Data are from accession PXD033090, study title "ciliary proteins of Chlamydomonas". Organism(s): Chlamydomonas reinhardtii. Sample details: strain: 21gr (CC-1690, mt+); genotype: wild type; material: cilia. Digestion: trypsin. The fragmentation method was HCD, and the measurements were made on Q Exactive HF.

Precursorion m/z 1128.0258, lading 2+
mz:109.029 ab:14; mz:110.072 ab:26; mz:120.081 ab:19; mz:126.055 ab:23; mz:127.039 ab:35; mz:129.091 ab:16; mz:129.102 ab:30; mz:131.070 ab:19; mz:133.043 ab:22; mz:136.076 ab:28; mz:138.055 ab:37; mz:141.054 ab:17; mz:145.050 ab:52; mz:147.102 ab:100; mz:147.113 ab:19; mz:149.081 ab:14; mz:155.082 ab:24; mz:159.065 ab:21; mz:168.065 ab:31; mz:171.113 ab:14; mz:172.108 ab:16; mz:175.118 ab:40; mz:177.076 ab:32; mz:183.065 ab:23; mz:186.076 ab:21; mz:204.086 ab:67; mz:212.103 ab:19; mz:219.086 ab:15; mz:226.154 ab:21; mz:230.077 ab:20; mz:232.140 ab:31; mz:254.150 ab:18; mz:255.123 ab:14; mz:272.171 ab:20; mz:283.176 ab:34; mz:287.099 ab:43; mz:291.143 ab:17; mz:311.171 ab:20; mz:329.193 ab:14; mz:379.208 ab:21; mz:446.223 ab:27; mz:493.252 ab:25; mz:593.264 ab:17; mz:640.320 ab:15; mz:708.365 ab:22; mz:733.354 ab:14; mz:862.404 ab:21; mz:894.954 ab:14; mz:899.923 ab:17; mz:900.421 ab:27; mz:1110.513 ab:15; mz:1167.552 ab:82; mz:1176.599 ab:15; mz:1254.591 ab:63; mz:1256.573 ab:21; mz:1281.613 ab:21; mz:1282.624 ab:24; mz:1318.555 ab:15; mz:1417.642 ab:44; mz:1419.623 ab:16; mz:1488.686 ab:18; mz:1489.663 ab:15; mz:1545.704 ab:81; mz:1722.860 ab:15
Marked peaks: {"y1 +R": 175.118, "y2 +G": 232.140, "y3 +F": 379.208, "y4 +N": 493.252, "y5 +F": 640.320, "y10": 1167.552, "y11 +S": 1254.591, "y12 +Y": 1417.642, "y13 +A": 1488.686, "y14 +G": 1545.704, "y17^2 +PGV": 899.923, "b2 +DN": 230.077, "b3 +G": 287.099, "b7-H2O": 593.264, "GPG internal": 212.103, "PGV internal": 254.150, "GPGV internal": 311.171, "imm(F)": 120.081, "imm(Y)": 136.076, "y17^2+i": 900.421}
Rank 1: DNGLGPGVGAYSPNTNTFNFGR
Assignment confidence: 0.99
Other possibilities: none close
Modifications: none
Elemental formula: C98H143N29O33
Mass error: -1.4 ppm
Bond coverage: 13 of 21
Neutral mass: 2254.037 Da
Residues the ladder does not order: D1-N2, L4-G5, P6-V8, P13-T17